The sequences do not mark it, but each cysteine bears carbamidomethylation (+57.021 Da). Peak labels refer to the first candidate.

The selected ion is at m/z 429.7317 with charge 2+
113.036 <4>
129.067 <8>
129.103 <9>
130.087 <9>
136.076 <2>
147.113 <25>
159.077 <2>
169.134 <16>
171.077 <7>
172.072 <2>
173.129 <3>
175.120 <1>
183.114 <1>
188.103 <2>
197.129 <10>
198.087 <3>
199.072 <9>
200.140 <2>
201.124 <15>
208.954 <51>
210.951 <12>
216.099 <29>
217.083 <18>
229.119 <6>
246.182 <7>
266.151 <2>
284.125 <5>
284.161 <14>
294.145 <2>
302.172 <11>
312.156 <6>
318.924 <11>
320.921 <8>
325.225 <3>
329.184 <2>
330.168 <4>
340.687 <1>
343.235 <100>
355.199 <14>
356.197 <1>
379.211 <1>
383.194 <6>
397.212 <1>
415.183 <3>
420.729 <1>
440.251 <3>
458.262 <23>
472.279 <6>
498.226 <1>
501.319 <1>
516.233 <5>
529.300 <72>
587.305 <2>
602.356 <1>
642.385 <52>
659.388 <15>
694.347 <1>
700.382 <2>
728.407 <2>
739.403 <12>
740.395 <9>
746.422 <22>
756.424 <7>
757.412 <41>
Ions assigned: y1 +K = 147.113, y2 +V = 246.182, y3 +P = 343.235, y4 +D = 458.262, y5 +A = 529.300, y6 +L = 642.385, y7 +N[Deamidated] = 757.412, y7^2 = 379.211, b2 +TN[Deamidated] = 217.083, b3 +L = 330.168, b5 +AD = 516.233, y1-18 = 129.103, y1-17 = 130.087, y3-18 = 325.225, y4-18 = 440.251, y7-18 = 739.403, b2-18 = 199.072, b3-18 = 312.156, b4-18 = 383.194, b5-18 = 498.226, b7-18 = 694.347, a3 = 302.172, parent-18^2 = 420.729, PV-28 internal = 169.134, PV internal = 197.129, N[Deamidated]L-28 internal = 201.124, N[Deamidated]L internal = 229.119, ADP internal = 284.125, LADP internal = 397.212, N[Deamidated]LAD internal = 415.183
Best match: TN[Deamidated]LADPVK [0.99]
Modified residues: deamidation on N2
Molecular formula: C37H63N9O14
Monoisotopic mass: 857.4494 Da
Matched intensity: 66%
Backbone bonds with an ion: 7 of 7
Protein: Dehydrogenase/reductase SDR family member 9 (DHRS9, Q9BPW9)
Protein positions: 211-218
Taxon: Homo sapiens
Residues the ladder does not order: none

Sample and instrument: Organism: Homo sapiens. enzyme=trypsin. Fragmentation | HCD.